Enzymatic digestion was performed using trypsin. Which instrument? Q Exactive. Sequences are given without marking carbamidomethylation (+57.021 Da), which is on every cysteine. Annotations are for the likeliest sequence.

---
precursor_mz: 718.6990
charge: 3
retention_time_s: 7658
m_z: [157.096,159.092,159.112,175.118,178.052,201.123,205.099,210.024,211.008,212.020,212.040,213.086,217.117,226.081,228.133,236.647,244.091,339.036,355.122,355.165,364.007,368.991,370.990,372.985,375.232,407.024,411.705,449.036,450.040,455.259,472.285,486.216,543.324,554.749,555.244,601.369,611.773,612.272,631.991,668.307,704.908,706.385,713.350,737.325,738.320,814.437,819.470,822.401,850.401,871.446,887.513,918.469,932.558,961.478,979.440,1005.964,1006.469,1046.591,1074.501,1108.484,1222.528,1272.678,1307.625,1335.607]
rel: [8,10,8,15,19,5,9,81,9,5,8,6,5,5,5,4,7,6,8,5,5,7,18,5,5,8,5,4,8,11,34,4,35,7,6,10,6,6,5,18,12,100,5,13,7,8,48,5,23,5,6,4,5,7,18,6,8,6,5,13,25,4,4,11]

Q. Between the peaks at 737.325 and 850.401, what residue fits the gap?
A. gap=113.076; residue=leucine or isoleucine (L/I); residue mass=113.084

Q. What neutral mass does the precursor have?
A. With 1.00728 as the proton mass, (m/z − 1.00728) × 3 = 2153.075 Da.

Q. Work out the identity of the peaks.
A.
mz,ion
175.118,y1
201.123,internal-SL
226.081,internal-EN-H2O
228.133,y4-NH3++
236.647,y4++
244.091,internal-EN
375.232,y3
455.259,y4-NH3
472.285,y4
486.216,internal-LEEN
543.324,y5
554.749,b9++
611.773,b10++
612.272,b10++ iso1
668.307,b11++
706.385,y6
737.325,b6
819.470,y7
822.401,a7
850.401,b7
932.558,y8
979.440,b8
1046.591,y9
1108.484,b9
1222.528,b10
1307.625,a11
1335.607,b11

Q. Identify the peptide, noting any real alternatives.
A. SSRENYLEENLLYAPSLR
Assignment confidence: 0.99